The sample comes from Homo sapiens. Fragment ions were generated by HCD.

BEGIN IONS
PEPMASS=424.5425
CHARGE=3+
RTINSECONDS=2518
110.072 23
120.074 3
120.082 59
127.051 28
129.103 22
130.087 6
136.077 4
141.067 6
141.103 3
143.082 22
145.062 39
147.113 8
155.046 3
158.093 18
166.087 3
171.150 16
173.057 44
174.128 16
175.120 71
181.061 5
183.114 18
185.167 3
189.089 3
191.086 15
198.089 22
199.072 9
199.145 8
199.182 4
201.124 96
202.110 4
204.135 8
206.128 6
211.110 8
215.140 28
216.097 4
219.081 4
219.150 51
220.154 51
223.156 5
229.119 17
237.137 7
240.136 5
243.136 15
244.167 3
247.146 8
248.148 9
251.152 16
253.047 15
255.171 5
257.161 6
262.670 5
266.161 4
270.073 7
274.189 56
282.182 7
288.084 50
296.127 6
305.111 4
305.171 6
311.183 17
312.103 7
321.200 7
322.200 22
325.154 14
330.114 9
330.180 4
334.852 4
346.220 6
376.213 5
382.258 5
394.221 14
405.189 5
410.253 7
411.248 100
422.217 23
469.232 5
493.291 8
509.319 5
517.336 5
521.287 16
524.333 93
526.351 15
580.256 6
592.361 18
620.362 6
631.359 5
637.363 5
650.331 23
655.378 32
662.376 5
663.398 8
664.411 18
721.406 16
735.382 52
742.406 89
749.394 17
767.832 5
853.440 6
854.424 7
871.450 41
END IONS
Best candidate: DGDIESMLHVR
Est. probability: 0.99
Calculated monoisotopic mass: 1270.5976 Da
Precursor error: +6.3 ppm
Matched intensity: 52%
Bonds covered: 9 of 10
Labelled peaks:
110.072: immonium H
145.062: a2
155.046: b2-H2O
158.093: y1-NH3
173.057: b2
175.120: y1
191.086: int SM-CO
201.124: int DI-CO
206.128: y3^2
215.140: int IE-CO
219.081: int SM
223.156: int LH-CO
229.119: int DI
237.137: int HV
243.136: int IE
251.152: int LH
257.161: y2-NH3
262.670: y4^2
270.073: b3-H2O
274.189: y2
288.084: b3
394.221: y3-NH3
411.248: y3
524.333: y4
655.378: y5
742.406: y6
853.440: y7-H2O
854.424: y7-NH3
871.450: y7